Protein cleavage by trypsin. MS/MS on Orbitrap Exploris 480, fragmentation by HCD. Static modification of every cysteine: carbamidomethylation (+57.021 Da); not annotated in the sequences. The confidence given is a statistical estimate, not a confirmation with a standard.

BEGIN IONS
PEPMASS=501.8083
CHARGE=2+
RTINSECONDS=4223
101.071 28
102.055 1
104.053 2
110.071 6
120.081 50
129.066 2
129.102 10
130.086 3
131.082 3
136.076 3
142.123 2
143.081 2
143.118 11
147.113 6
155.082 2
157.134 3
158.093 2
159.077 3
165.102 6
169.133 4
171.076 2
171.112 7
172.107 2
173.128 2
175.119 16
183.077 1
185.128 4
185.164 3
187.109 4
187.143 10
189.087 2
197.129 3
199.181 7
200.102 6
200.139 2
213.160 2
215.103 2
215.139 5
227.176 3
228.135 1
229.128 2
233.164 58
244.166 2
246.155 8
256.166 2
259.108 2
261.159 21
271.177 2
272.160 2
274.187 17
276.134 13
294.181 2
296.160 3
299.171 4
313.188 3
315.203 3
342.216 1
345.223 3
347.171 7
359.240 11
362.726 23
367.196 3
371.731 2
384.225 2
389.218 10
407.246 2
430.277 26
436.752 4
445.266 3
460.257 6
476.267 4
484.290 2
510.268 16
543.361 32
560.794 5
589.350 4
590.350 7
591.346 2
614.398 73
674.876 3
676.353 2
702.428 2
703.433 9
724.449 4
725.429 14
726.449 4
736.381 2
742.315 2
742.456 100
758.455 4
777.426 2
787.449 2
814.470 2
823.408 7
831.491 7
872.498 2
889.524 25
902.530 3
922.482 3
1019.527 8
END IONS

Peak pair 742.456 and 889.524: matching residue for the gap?
Peak-to-peak difference 147.068; matches phenylalanine (F), residue mass 147.068.

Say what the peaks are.
101.071	Imm-Q
120.081	Imm-F
157.134	internal-AL-CO
158.093	y1-NH3
172.107	internal-QA-CO
175.119	y1
185.128	internal-AL
200.102	internal-QA
229.128	y2-NH3
233.164	a2
246.155	y2
256.166	internal-ALA
261.159	b2
276.134	internal-FQ
313.188	internal-QAL
342.216	y3-NH3
347.171	internal-FQA
359.240	y3
371.731	y7++
384.225	internal-QALA
389.218	b3
430.277	y4
436.752	y8-NH3++
445.266	y8++
460.257	b4
543.361	y5
614.398	y6
725.429	y7-NH3
742.456	y7
872.498	y8-NH3
889.524	y8

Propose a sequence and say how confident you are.
IFQALAIAR
Match confidence: confident, 99%
Runners-up: none close
Another precursor seems to contribute: TGIITPVSHSAFFK, charge 3, m/z 502.28; its peaks: y1 147.113, b2 159.077, b3 272.160, y2 294.181, y6 736.381, y7 823.408, y8 922.482, y9 1019.527